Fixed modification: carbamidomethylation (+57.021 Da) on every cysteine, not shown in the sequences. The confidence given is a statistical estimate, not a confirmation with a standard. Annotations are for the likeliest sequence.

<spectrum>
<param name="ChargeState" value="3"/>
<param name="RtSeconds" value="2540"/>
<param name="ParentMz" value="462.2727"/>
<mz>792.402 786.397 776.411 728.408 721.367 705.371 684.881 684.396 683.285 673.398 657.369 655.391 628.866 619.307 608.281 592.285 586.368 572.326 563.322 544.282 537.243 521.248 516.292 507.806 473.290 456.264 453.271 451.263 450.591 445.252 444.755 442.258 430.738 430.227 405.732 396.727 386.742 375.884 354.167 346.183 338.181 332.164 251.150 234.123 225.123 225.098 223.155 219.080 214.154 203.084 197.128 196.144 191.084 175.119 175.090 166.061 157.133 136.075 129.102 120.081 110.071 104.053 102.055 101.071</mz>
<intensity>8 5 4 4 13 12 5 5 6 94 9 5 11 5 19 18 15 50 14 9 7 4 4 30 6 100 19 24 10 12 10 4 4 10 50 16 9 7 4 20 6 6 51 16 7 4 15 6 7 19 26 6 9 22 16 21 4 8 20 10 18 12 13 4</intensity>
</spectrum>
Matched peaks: [(101.071, "a1"), (102.055, "Imm-E"), (175.119, "y1"), (214.154, "a2"), (225.123, "b2-NH3"), (354.167, "b3-NH3"), (386.742, "y6^2+"), (442.258, "y7-H2O^2+"), (451.263, "y7^2+"), (456.264, "precursor-H2O^3+"), (507.806, "y8^2+"), (563.322, "y9-H2O^2+"), (572.326, "y9^2+"), (628.866, "y10^2+")]
Interpretation: QLEIEREAIKR [very likely, 90%]
Elemental formula: C59H105N19O19; Theoretical neutral mass: 1383.7834 Da; Backbone bonds with an ion: 6 of 10
Probably mixed in: M[+15.9949]AIANTMR, charge 2, m/z 462.22; its peaks: b2 219.080, b3 332.164, y4 521.248, y5 592.285, y6 705.371, y7 776.411

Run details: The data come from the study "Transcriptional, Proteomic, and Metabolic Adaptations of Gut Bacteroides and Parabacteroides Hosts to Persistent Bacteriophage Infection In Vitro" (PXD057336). The digestion used trypsin. The mass spectrometer used was Orbitrap Exploris 480, with HCD as the fragmentation method.